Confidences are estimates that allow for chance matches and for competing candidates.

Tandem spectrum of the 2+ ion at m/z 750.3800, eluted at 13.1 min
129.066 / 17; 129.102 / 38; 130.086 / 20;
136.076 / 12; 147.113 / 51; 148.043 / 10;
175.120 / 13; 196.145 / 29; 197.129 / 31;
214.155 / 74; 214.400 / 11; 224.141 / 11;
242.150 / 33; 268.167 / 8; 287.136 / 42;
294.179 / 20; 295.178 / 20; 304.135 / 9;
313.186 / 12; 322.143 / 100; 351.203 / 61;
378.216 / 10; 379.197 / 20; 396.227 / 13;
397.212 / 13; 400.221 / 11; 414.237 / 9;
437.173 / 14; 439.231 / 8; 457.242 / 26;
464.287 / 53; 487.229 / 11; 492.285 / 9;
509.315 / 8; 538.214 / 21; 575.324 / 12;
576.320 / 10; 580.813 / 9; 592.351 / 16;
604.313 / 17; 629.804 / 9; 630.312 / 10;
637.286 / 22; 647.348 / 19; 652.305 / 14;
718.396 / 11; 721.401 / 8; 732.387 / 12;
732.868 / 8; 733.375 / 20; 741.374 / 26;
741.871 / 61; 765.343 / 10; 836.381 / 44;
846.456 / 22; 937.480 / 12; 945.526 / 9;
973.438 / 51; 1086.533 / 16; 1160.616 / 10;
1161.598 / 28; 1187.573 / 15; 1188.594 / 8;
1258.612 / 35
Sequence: QIATLHAQVT[+27.9949]DM[+15.9949]K
ID confidence: leaning, 75%
Observed mass: 1498.745 Da
Ion assignments: [(129.102, "y1-H2O"), (130.086, "y1-NH3"), (147.113, "y1"), (214.155, "a2"), (224.141, "b2-H2O"), (242.150, "b2"), (295.178, "b3-H2O"), (313.186, "b3"), (396.227, "b4-H2O"), (397.212, "b4-NH3"), (414.237, "b4"), (487.229, "y8(2+)"), (509.315, "b5-H2O"), (538.214, "y4"), (629.804, "y11(2+)"), (637.286, "y5"), (647.348, "b6-NH3"), (718.396, "b7-NH3"), (741.374, "precursor-H2O(2+)"), (741.871, "precursor-NH3(2+)"), (765.343, "y6"), (836.381, "y7"), (846.456, "b8-NH3"), (945.526, "b9-NH3"), (973.438, "y8"), (1086.533, "y9"), (1187.573, "y10"), (1188.594, "b11-H2O"), (1258.612, "y11")]

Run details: The sample was sourced from Mus musculus. BMDMs primed with LPS (500 ng/mL, 4 h) then ATP (5 mM, 20 min); lysates immunoprecipitated with anti-ASC antibody; LC-MS/MS on Q Exactive HF. Experimental condition: material: bone marrow-derived macrophages; genotype: wild type; treatment: LPS plus ATP; dose: LPS 500 ng/mL, ATP 5 mM; extract: anti-ASC immunoprecipitation. Protease: trypsin. Note that the data were acquired on Q Exactive HF with HCD fragmentation.